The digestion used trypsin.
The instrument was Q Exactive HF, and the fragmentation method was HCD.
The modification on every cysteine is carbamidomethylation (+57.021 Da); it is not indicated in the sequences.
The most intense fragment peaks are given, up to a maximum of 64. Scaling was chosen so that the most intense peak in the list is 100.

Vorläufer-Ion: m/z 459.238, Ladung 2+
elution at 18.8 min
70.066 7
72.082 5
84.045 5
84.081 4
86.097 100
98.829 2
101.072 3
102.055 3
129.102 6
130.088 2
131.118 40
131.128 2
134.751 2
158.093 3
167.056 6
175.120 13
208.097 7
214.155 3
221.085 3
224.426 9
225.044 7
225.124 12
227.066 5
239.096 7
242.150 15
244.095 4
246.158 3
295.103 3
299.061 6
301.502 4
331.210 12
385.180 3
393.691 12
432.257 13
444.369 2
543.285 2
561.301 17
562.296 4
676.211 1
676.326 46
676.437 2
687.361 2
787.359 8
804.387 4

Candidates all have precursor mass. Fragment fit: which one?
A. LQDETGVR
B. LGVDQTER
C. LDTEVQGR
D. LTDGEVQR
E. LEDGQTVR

The answer is A.

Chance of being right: 0.99
Peak assignments: y1+ at 175.120, y3+ at 331.210, y4+ at 432.257, y5+ at 561.301, y6+ at 676.326, y7+ at 804.387, b2+ at 242.150, y1-NH3+ at 158.093, y5-H2O+ at 543.285, y7-NH3+ at 787.359, y7-H2O++ at 393.691, b2-NH3+ at 225.124, a2+ at 214.155, QD internal at 244.095, immonium V at 72.082, immonium E-H2O at 84.045, immonium L/I at 86.097, immonium Q at 101.072, immonium E at 102.055